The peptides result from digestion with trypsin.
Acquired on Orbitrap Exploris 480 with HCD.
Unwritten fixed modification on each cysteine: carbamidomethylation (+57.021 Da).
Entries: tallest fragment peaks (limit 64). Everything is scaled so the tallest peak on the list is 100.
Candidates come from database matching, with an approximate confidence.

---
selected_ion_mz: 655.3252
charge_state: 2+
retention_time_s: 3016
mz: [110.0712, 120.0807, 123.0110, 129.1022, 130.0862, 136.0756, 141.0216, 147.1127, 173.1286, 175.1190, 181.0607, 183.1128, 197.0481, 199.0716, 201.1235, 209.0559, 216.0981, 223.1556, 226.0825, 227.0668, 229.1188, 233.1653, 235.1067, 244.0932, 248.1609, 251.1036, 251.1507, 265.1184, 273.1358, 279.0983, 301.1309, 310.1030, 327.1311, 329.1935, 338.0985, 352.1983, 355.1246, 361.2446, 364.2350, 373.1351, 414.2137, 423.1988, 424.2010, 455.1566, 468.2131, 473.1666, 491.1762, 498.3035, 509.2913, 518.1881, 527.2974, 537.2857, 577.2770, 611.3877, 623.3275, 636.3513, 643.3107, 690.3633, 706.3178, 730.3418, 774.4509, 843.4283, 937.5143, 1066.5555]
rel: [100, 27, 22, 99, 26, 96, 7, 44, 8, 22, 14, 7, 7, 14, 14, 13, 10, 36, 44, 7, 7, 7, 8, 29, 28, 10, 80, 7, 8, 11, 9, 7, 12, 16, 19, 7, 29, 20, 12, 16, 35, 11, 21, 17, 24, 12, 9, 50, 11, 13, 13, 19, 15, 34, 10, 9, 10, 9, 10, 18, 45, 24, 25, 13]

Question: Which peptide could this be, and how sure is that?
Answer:
1. ENEYYIHITK, very strong

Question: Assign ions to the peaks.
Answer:
- 110.07: imm(H)
- 129.10: y1-H2O
- 130.09: y1-NH3
- 136.08: imm(Y)
- 147.11: y1
- 216.10: a2
- 223.16: int IH-CO
- 226.08: b2-H2O
- 227.07: b2-NH3
- 244.09: b2
- 248.16: y2
- 251.15: int IH
- 327.13: int YY
- 352.20: int HIT
- 355.12: b3-H2O
- 361.24: y3
- 364.24: int IHI
- 373.14: b3
- 414.21: int YIH
- 498.30: y4
- 518.19: b4-H2O
- 527.30: int YIHI
- 577.28: int YYIH
- 611.39: y5
- 774.45: y6
- 937.51: y7
- 1066.56: y8